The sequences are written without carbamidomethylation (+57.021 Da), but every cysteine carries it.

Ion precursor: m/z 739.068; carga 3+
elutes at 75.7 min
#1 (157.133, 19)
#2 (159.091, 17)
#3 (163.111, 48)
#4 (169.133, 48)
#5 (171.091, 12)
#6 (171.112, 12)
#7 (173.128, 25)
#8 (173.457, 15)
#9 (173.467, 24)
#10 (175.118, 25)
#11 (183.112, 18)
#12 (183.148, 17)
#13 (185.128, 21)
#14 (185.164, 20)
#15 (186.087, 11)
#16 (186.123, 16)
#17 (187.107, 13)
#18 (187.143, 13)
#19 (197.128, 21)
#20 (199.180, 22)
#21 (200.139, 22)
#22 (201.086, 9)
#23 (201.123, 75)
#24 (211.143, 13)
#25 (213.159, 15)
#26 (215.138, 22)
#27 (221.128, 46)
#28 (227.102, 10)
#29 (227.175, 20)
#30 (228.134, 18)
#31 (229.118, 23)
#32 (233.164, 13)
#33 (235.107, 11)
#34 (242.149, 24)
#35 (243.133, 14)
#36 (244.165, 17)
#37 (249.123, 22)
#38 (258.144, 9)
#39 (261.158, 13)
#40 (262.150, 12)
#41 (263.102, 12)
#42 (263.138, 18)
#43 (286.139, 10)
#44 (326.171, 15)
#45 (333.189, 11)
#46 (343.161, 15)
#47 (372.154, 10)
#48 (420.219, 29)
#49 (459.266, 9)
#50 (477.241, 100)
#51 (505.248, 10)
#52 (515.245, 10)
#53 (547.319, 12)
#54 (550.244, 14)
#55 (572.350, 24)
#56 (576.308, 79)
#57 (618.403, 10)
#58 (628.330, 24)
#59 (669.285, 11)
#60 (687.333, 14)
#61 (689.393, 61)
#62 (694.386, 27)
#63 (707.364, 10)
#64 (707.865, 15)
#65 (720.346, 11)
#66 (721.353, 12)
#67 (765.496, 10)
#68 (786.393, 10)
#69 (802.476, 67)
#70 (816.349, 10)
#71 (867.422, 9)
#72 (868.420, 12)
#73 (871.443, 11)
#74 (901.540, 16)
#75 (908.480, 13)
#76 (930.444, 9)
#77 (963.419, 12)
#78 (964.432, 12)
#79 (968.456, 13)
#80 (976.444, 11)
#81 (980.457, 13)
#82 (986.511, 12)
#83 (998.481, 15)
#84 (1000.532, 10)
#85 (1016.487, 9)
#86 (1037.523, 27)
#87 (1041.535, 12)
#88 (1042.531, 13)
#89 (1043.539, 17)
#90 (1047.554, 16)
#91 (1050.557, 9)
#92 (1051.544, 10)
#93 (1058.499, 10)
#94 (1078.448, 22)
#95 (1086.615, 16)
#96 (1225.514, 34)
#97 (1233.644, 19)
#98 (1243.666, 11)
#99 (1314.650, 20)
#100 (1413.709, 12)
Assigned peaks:
- 175.118: y1+
- 420.219: y4+
- 477.241: y5+
- 576.308: y6+
- 689.393: y7+
- 802.476: y8+
- 901.540: y9+
- 1086.615: y11+
- 185.128: b2+
- 515.245: b6+
- 628.330: b7+
- 1016.487: b11+
- 1314.650: b14+
- 1413.709: b15+
- 998.481: b11-H2O+
- 157.133: a2+
- 244.165: a3+
- 242.149: int AGI
Best hit: ALSDAGITASELGQVLLVGGSTR
Confidence in the match: near certain
Mods: none
Elemental formula: C94H163N27O34
Theoretical neutral mass: 2214.1856 Da
Share of listed intensity explained: 29%
Measured neutral mass: 2214.182 Da

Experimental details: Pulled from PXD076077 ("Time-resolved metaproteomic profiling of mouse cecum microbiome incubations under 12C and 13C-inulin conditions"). The protein sample was treated with trypsin for digestion. Spectra from Orbitrap Fusion, fragmentation method HCD.